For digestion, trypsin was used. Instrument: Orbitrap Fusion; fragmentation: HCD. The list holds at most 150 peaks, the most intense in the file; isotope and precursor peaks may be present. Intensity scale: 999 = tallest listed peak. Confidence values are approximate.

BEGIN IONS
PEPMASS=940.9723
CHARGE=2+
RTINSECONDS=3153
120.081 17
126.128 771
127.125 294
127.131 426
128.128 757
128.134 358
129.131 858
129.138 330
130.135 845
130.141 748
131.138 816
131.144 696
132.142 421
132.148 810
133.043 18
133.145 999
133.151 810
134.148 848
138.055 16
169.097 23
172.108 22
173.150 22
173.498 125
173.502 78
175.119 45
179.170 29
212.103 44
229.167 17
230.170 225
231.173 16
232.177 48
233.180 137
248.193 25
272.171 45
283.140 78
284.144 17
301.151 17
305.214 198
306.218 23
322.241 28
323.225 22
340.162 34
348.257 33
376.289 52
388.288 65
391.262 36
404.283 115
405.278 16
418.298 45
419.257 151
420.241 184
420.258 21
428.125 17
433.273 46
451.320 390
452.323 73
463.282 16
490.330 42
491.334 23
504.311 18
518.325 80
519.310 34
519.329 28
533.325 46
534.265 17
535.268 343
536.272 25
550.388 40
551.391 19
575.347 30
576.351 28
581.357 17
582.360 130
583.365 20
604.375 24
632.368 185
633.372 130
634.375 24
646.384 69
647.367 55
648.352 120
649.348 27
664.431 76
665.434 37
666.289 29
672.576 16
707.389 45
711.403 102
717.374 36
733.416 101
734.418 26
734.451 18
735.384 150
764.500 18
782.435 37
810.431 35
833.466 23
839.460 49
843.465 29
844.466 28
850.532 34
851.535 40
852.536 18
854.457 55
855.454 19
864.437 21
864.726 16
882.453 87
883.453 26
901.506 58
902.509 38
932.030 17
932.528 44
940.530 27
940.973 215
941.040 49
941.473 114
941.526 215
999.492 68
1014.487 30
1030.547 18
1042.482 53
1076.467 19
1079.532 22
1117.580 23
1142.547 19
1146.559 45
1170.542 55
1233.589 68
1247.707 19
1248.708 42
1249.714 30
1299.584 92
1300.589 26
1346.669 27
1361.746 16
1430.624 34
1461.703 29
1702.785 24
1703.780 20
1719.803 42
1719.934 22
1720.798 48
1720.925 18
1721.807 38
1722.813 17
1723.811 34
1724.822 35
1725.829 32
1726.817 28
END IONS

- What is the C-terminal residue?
  Lysine (K).

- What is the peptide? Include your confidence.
  (+304.21)-DDLSFC(+57.02)QEMK(+304.21)
Reliability: almost certain

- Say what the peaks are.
  m/z 451.32: y1
m/z 582.36: y2
m/z 711.40: y3
m/z 839.46: y4
m/z 999.49: y5
m/z 1146.56: y6
m/z 1233.59: y7
m/z 1346.67: y8
m/z 1461.70: y9
m/z 420.24: b1
m/z 535.27: b2
m/z 648.35: b3
m/z 735.38: b4
m/z 882.45: b5
m/z 1042.48: b6
m/z 1170.54: b7
m/z 1299.58: b8
m/z 1430.62: b9
m/z 717.37: b4-H2O
m/z 864.44: b5-H2O
m/z 707.39: a4
m/z 854.46: a5
m/z 1014.49: a6
m/z 1142.55: a7
m/z 940.97: precursor++
m/z 120.08: imm. F
m/z 133.04: imm. C(cam)
m/z 305.21: whole tag
m/z 126.13: tag reporter
m/z 127.13: tag reporter
m/z 127.13: tag reporter
m/z 128.13: tag reporter
m/z 128.13: tag reporter
m/z 129.13: tag reporter
m/z 129.14: tag reporter
m/z 130.14: tag reporter
m/z 130.14: tag reporter
m/z 131.14: tag reporter
m/z 131.14: tag reporter
m/z 132.14: tag reporter
m/z 132.15: tag reporter
m/z 133.15: tag reporter
m/z 133.15: tag reporter
m/z 134.15: tag reporter
m/z 306.22: whole tag isotope
m/z 452.32: y1 isotope
m/z 536.27: b2 isotope
m/z 583.37: y2 isotope
m/z 855.45: a5 isotope
m/z 883.45: b5 isotope
m/z 941.47: precursor++ isotope
m/z 1300.59: b8 isotope
Further peaks fit a co-eluting peptide: (+304.21)-NVNPNWSVNVK(+304.21) [z=2] - b2 518.33, y2 550.39, b3 632.37, y3 664.43, b5 843.47, y5 850.53, y8 1247.71, y9 1361.75